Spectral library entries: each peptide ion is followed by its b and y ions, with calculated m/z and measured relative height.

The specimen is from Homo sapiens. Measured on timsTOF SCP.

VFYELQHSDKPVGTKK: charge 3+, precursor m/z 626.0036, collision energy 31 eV
247.144|100 [b2]
733.902|79 [y13²⁺]
815.433|64 [y14²⁺]
865.449|63 [b15²⁺]
722.367|58 [b12²⁺]
532.345|29 [y5]
652.334|29 [b5]
888.968|27 [y15²⁺]
629.398|26 [y6]
1500.748|6 [b13]

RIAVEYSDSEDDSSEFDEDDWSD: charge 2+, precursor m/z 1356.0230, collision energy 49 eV
522.183|100 [y4]
569.341|78 [b5]
440.298|78 [b4]
407.156|59 [y3]
881.280|33 [y7]
819.436|31 [b7]
270.192|6 [b2]
1157.391|6 [y9]

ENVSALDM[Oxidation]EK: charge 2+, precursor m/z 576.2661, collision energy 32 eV
538.218|100 [y4]
423.191|86 [y3]
722.339|71 [y6]
809.371|69 [y7]
244.093|64 [b2]
729.341|54 [b7]
651.302|43 [y5]
343.161|41 [b3]
908.439|29 [y8]
1022.482|26 [y9]

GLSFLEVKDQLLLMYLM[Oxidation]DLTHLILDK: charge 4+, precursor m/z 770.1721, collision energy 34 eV
811.420|100 [y13²⁺]
664.368|52 [y11²⁺]
601.392|42 [y5]
745.900|41 [y12²⁺]
672.382|33 [b12²⁺]
518.297|27 [b5]
1117.589|14 [b10]
1343.757|12 [b12]
1230.673|4 [b11]

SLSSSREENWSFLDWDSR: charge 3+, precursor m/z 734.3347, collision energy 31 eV
791.368|100 [y6]
957.424|100 [y15²⁺]
792.342|97 [y12²⁺]
563.257|96 [y4]
705.818|90 [b12²⁺]
588.768|89 [b10²⁺]
1000.940|83 [y16²⁺]
876.406|73 [b8]
377.178|65 [y3]
1410.628|57 [b12]
678.284|55 [y5]
288.155|49 [b3]
938.437|48 [y7]
1025.469|48 [y8]
1263.560|46 [b11]
990.449|43 [b9]

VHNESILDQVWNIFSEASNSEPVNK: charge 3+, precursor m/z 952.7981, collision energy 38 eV
457.277|100 [y4]
261.156|47 [y2]
654.807|44 [y12²⁺]
774.894|43 [b13²⁺]
718.352|42 [b12²⁺]
793.420|33 [b7]
1074.506|31 [y10]
848.428|31 [b14²⁺]
1200.559|30 [b21²⁺]
568.291|29 [b10²⁺]
787.394|29 [y7]
673.352|28 [y6]
874.427|27 [y8]
454.727|27 [b8²⁺]
661.330|25 [b11²⁺]
1161.538|24 [y11]
518.757|24 [b9²⁺]
480.220|23 [b4]
908.447|23 [b8]
237.135|22 [b2]
360.224|22 [y3]
473.235|22 [y9²⁺]
711.349|21 [y13²⁺]
586.320|21 [y5]
1135.574|20 [b10]
768.370|20 [y14²⁺]
351.178|19 [b3]
861.410|18 [y15²⁺]
537.757|18 [y10²⁺]
1136.037|18 [b20²⁺]
991.984|18 [b17²⁺]
1035.500|17 [b18²⁺]
1548.781|16 [b13]
945.464|16 [y9]
1092.521|16 [b19²⁺]
956.465|16 [b16²⁺]
1036.506|15 [b9]
680.336|15 [b6]
1298.619|14 [b23²⁺]
1308.607|13 [y12]
1249.085|13 [b22²⁺]
891.944|13 [b15²⁺]
581.273|13 [y11²⁺]
1321.654|9 [b11]
1435.696|9 [b12]
1310.630|8 [y23²⁺]
567.252|6 [b5]

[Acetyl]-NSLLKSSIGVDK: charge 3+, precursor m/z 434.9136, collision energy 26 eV
353.193|100 [y7²⁺]
357.177|53 [b3]
244.093|52 [b2]
833.473|52 [y8]
685.388|51 [b6]
473.782|51 [y9²⁺]
705.378|49 [y7]
470.261|42 [b4]
266.160|40 [y5²⁺]
946.557|35 [y9]

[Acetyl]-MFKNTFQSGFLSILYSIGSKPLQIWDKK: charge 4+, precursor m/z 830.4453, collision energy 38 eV
715.842|100 [b12²⁺]
321.127|90 [b2]
615.784|82 [b10²⁺]
831.964|65 [y14²⁺]
1299.742|50 [y11]
689.398|39 [y5]
817.457|38 [y6]
888.506|36 [y15²⁺]
563.265|33 [b4]
578.348|30 [y9²⁺]
1230.561|16 [b10]
811.381|16 [b6]
1328.231|7 [y23²⁺]

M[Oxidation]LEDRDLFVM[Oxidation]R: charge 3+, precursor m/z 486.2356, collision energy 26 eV
598.790|100 [y9²⁺]
534.269|88 [y8²⁺]
655.332|83 [y10²⁺]
421.223|69 [y3]
476.755|56 [y7²⁺]
568.291|55 [y4]
681.375|54 [y5]
776.324|25 [b6]